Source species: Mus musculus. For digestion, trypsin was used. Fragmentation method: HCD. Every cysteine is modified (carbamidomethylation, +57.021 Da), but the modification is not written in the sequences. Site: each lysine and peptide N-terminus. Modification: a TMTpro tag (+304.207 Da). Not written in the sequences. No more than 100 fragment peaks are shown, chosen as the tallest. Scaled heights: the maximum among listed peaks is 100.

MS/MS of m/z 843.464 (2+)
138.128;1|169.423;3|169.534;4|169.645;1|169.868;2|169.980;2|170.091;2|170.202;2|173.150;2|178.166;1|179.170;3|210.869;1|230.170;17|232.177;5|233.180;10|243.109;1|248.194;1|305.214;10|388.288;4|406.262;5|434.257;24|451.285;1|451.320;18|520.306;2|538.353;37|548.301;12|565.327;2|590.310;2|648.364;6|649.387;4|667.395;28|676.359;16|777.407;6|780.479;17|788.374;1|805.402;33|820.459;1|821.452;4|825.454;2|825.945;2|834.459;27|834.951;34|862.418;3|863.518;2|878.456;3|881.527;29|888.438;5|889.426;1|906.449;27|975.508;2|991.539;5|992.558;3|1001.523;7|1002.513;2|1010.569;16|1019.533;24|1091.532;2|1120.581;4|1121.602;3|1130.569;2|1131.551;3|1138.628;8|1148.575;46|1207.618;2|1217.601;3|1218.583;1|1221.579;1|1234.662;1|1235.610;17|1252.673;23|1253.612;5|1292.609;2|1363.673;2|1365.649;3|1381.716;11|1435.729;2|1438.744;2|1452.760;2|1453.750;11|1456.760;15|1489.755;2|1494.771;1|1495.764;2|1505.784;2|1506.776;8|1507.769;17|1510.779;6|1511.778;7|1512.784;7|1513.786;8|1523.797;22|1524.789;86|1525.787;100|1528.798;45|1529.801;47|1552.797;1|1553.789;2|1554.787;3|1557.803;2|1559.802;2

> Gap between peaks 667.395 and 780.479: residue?
That is a gap of 113.084, so it matches leucine or isoleucine (L/I) (residue mass 113.084).

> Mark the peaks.
int NQ: 243.11
whole tag: 305.21
a(1): 406.26
b(1): 434.26
y(1): 451.32
a(2): 520.31
y(2): 538.35
b(2): 548.30
a(3): 648.36
y(3)-H2O: 649.39
y(3): 667.40
b(3): 676.36
a(4): 777.41
y(4): 780.48
b(4)-NH3: 788.37
b(4): 805.40
p-H2O 2+: 834.46
p-NH3 2+: 834.95
y(5)-H2O: 863.52
a(5): 878.46
y(5): 881.53
b(5)-H2O: 888.44
b(5)-NH3: 889.43
b(5): 906.45
a(6): 991.54
y(6)-H2O: 992.56
b(6)-H2O: 1001.52
b(6)-NH3: 1002.51
y(6): 1010.57
b(6): 1019.53
a(7): 1120.58
y(7)-NH3: 1121.60
b(7)-H2O: 1130.57
b(7)-NH3: 1131.55
y(7): 1138.63
b(7): 1148.58
a(8): 1207.62
b(8)-H2O: 1217.60
b(8)-NH3: 1218.58
y(8)-H2O: 1234.66
b(8): 1235.61
y(8): 1252.67

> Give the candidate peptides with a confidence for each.
ENQETLESK
Conf.: 0.99

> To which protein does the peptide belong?
STE20-like serine/threonine-protein kinase (Slk, O54988), residues 472 to 480.